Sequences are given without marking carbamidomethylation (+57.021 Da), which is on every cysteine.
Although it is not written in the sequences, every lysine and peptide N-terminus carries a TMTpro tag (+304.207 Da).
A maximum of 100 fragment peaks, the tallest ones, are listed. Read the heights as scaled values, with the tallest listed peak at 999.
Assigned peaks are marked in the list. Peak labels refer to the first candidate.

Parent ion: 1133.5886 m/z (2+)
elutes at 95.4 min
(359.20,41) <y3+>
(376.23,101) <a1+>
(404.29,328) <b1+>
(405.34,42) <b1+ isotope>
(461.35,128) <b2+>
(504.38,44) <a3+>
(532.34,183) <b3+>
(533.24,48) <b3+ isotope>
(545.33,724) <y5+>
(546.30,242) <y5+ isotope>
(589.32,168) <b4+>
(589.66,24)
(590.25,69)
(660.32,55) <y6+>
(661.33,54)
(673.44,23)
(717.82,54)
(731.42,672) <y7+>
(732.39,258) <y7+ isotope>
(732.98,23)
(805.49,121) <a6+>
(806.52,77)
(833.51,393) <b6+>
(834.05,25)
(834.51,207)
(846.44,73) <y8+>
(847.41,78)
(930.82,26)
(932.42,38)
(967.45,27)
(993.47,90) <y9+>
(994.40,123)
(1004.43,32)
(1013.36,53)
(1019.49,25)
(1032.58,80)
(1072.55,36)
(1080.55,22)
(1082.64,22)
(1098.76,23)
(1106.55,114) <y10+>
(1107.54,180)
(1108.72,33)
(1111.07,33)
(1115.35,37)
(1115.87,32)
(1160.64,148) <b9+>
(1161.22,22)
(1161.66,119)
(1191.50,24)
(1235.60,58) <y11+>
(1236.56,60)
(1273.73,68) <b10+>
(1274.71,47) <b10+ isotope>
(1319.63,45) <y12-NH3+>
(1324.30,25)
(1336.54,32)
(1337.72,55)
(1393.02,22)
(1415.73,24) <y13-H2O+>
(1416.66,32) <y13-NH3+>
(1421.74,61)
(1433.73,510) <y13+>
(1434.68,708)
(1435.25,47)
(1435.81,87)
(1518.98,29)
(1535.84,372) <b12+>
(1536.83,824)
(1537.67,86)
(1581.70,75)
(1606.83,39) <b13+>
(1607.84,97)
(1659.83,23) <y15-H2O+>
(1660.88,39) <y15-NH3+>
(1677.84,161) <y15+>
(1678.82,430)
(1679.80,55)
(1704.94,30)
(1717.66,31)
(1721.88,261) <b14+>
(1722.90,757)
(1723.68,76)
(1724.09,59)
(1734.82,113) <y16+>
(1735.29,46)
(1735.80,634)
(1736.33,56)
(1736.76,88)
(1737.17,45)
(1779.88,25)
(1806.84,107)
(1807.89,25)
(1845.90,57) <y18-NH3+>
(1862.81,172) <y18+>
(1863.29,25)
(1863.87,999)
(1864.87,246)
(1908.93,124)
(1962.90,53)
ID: VGAGPFPTELFDADGEALR (99%)
Precursor error: +1.1 ppm
Intensity explained: 44%
Cleavages seen: 13 of 18
Source protein: Adenylosuccinate synthetase (purA, A0A291QCP7)
Residues: 272-290
Organism: Streptomyces formicae
Order not shown by the fragments: P5-F6, P7-T8, G15-E16, A17-R19

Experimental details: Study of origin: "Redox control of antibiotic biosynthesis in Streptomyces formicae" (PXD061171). The sample was sourced from Streptomyces formicae. Sample details: material: whole-cell biomass; medium: SFM agar; time: 5 days growth. Digested with trypsin. MS instrument: Orbitrap Eclipse | fragmentation: CID. Expect fragment mass errors of up to 0.5 m/z.